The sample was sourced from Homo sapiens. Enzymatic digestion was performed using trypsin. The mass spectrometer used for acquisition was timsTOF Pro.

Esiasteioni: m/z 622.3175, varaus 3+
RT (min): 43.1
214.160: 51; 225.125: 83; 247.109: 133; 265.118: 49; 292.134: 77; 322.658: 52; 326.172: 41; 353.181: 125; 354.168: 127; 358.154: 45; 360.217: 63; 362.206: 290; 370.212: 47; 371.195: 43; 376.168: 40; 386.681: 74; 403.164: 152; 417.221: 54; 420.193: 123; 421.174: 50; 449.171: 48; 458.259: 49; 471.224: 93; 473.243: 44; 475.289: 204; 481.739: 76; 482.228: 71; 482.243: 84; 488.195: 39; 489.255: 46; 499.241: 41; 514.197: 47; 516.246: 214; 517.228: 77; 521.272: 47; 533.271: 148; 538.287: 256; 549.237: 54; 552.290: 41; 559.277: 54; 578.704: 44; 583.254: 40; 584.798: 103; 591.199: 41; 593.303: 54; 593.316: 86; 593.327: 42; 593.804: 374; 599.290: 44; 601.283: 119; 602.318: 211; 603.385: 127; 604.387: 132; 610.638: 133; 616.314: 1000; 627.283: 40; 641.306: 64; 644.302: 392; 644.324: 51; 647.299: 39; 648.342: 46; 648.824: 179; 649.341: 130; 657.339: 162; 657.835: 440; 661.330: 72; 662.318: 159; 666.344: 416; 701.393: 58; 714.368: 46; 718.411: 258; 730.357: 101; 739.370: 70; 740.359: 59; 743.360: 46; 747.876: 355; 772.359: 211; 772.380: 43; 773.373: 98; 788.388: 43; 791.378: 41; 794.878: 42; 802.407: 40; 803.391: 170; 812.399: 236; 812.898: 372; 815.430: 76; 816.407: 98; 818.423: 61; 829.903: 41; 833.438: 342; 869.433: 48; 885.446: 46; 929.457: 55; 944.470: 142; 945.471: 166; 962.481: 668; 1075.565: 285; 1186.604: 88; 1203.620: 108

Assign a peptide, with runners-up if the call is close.
QLEYQQLEDDKLSQK
Estimated confidence: very high
Could also be: none found

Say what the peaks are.
precursor-H2O+++ 616.314, y8 962.481, y11-NH3++ 657.835, y11++ 666.344, b5-H2O 644.302, y10-NH3++ 593.804, y13++ M+1 812.898, y12++ 747.876, y7 833.438, y3 362.206, y9 1075.565, y6 718.411, y9++ 538.287, y13++ 812.399, b4-H2O 516.246, y10++ 602.318, b6-H2O 772.359, y4 475.289, y13-H2O++ 803.391, y8-H2O M+1 945.471, y11-H2O++ 657.339, b5 662.318, internal EYQ-H2O 403.164, internal YQQL 533.271, y8-H2O 944.470, b3-NH3 354.168, y5 603.385, b3-H2O 353.181, y10 1203.620, y7-NH3 816.407, y10-NH3 1186.604, y8++ M+1 482.243, b2-NH3 225.125, b4-NH3 517.228, y8++ 481.739, y7-H2O 815.430, y12-NH3++ 739.370, y6-NH3 701.393, y7++ 417.221, y10-H2O++ 593.303, internal EYQ 421.174, y4-NH3 458.259, internal QQL 370.212, b12-H2O++ 743.360, b7-H2O 885.446, b3 371.195

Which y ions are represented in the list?
y3, y4, y5, y6, y7, y8, y9, y10, y11, y12 and y13.

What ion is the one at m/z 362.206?
The ion y3 accounts for m/z 362.206: the last 3 residues (SQK), charge 1+.

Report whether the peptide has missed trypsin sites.
Missed after K11; count 1.

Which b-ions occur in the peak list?
b3 and b5.